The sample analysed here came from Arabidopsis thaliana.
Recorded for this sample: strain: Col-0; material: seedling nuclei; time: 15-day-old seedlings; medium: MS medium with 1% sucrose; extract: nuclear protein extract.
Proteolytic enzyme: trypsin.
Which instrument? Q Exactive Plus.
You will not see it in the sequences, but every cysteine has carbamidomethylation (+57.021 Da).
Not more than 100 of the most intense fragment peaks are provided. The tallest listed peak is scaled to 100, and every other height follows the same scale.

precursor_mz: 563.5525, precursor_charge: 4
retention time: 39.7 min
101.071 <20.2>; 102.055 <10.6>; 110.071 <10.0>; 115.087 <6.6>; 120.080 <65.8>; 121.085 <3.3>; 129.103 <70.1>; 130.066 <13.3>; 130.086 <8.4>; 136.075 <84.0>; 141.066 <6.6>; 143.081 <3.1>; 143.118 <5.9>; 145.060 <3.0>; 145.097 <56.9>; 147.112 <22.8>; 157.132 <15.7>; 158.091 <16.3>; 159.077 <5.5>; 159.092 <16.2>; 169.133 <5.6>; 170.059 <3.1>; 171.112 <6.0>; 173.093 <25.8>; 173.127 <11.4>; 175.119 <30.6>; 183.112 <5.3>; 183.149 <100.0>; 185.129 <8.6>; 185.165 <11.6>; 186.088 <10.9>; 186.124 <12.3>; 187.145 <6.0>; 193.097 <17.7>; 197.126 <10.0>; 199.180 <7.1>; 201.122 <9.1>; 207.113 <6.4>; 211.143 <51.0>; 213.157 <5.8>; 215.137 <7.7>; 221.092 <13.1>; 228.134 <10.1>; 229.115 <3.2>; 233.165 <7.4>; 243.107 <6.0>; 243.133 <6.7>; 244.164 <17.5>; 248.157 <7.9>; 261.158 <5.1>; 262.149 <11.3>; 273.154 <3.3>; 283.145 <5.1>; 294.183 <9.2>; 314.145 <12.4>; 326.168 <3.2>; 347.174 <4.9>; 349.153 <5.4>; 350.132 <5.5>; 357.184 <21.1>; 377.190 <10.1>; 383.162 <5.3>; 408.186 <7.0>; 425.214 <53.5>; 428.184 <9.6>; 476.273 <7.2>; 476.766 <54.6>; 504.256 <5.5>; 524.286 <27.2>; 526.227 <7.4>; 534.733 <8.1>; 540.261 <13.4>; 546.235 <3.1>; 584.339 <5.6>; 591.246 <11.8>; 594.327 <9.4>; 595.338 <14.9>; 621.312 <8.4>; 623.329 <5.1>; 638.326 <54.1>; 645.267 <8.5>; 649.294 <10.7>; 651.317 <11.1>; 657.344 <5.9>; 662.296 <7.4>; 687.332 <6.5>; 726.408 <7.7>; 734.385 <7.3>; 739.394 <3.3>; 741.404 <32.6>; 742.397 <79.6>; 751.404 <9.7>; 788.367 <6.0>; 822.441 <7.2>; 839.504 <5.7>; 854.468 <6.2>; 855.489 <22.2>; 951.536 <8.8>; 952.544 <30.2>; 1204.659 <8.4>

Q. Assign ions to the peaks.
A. {"y1": 175.12, "y2": 262.15, "y3": 425.21, "y4": 524.29, "y5": 638.33, "y6": 751.40, "y7": 822.44, "y11": 1204.66, "b2": 186.09, "b3": 314.15, "b4": 428.18, "b5": 591.25, "b6": 662.30, "y3-NH3": 408.19, "y6-NH3": 734.39, "y11-NH3++": 594.33, "b6-NH3": 645.27, "a2": 158.09, "internal-GSK": 273.15, "internal-NYA": 349.15, "immonium Q": 101.07, "immonium Y": 136.08}

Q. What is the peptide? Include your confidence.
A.
  NAQNYAIGSKPLTAALNVYSR [99%]

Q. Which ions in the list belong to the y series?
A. y1, y2, y3, y4, y5, y6, y7 and y11.